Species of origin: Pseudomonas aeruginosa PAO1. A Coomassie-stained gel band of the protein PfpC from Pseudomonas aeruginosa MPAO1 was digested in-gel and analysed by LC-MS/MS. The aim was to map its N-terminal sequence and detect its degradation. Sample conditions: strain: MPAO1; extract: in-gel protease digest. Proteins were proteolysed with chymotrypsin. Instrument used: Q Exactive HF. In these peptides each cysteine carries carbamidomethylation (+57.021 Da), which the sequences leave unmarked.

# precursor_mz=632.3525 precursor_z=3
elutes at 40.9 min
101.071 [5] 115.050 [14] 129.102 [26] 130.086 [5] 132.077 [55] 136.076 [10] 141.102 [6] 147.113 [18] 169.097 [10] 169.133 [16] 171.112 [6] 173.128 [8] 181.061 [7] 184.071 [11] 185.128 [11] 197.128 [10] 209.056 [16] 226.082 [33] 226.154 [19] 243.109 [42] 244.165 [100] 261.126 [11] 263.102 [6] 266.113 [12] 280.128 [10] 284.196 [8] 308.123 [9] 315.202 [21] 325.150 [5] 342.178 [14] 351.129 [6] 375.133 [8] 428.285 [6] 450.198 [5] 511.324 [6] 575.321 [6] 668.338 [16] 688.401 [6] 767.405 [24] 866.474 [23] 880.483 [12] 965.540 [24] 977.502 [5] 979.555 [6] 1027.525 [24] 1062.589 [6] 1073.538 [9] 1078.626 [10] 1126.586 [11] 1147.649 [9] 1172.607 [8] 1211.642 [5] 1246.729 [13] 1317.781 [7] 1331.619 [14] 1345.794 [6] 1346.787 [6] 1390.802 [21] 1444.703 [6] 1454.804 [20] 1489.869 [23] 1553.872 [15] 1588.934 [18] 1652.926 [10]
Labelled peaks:
mz,ion
147.113,y_1
244.165,y_2
315.202,y_3
428.285,y_4
575.321,y_5
688.401,y_6
1454.804,y_13
1553.872,y_14
1652.926,y_15
243.109,b_2
342.178,b_3
129.102,y_1-H2O
130.086,y_1-NH3
226.154,y_2-H2O
511.324,y_5-CH4SO
1390.802,y_13-CH4SO
1489.869,y_14-CH4SO
1588.934,y_15-CH4SO
226.082,b_2-NH3
325.150,b_3-NH3
668.338,int. PRADLD
101.071,imm(Q)
Sequence: NQVVPRADLDVIM(ox)IAPK (very strong)
Modified residues: oxidation on M13
Theoretical neutral mass: 1894.0346 Da
Share of listed intensity explained: 47%
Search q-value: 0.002
Source protein: Ketol-acid reductoisomerase (NADP(+)) (ilvC, Q9HVA2)
Location: 114-130
Taxon: Pseudomonas aeruginosa
Residues whose order the peaks leave open: N1-Q2, P5-V11